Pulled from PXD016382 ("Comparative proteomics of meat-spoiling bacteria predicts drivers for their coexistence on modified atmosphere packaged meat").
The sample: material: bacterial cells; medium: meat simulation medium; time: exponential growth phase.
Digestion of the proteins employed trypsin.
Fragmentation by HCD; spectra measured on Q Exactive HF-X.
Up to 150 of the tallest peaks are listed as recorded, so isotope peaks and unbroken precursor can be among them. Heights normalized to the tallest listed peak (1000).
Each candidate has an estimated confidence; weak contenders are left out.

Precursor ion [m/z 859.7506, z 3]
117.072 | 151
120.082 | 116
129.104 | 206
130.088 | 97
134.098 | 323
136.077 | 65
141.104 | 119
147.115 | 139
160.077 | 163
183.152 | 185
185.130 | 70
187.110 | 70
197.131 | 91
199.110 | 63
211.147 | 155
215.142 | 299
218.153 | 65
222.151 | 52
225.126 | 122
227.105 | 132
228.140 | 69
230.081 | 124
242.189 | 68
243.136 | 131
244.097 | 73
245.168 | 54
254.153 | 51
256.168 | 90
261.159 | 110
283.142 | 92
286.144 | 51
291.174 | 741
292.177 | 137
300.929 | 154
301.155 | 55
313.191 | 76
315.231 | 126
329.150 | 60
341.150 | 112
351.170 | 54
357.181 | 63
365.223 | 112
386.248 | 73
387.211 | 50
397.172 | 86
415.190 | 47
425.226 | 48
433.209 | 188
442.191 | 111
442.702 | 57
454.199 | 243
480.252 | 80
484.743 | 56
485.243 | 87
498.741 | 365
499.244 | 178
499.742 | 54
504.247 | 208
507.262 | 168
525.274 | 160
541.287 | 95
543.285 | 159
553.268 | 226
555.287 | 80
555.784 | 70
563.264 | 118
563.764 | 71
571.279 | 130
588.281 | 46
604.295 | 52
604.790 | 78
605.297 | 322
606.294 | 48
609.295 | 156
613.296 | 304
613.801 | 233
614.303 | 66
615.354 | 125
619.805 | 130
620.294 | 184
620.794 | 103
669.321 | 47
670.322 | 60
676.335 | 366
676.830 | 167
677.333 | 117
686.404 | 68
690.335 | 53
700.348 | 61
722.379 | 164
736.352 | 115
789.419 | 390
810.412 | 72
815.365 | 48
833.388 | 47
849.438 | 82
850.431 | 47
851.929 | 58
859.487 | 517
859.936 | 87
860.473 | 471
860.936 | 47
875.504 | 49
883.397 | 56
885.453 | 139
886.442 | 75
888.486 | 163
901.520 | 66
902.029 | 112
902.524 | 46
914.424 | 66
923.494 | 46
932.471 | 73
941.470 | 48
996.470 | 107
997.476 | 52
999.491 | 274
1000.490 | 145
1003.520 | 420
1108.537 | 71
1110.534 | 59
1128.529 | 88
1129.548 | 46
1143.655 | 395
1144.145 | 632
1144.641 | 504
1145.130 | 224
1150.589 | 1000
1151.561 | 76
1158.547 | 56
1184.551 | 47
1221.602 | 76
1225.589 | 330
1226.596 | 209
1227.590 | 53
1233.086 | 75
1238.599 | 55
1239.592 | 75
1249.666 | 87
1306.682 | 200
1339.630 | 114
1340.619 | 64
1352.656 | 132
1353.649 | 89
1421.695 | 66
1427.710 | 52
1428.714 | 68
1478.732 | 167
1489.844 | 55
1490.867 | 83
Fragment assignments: b_8++ at 498.741; y_10 at 1225.589; y_10++ at 613.296; y_8 at 999.491; y_10++ isotope at 613.801; y_10 isotope at 1226.596; y_1-H2O at 129.104; a_2 at 183.152; b_8++ isotope at 499.244; y_6 at 722.379; y_5 at 609.295; b_2 at 211.147; y_8 isotope at 1000.490; y_1 at 147.115; y_7 at 885.453; b_11 at 1352.656; b_10++ at 619.805; immonium F at 120.082; b_6 at 736.352; y_11 at 1339.630; y_3 at 365.223; internal ENP at 341.150; b_8 at 996.470; y_1-NH3 at 130.088; b_11 isotope at 1353.649; y_9 at 1128.529; b_7 at 849.438; y_4 at 480.252; b_9++ at 555.287; y_10-NH3++ at 604.790; b_10 isotope at 1239.592; b_8-CH4SO at 932.471; b_9++ isotope at 555.784; y_10++ 2nd isotope at 614.303; y_2 at 218.153; immonium Y at 136.077; internal IEN at 357.181; y_11++ at 670.322; y_9-H2O at 1110.534; b_10 at 1238.599; b_8++ 2nd isotope at 499.742; y_10 2nd isotope at 1227.590; b_8 isotope at 997.476; y_10-H2O++ at 604.295; b_7++ at 425.226
Candidates:
1) LPLDC(+57.02)HLM(+15.99)IENPENYIEDFAK	0.99
Precursor error: +14.4 ppm
Cleavages seen: 16 of 20
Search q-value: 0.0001
Species: Carnobacterium maltaromaticum
Measured neutral mass: 2576.230 Da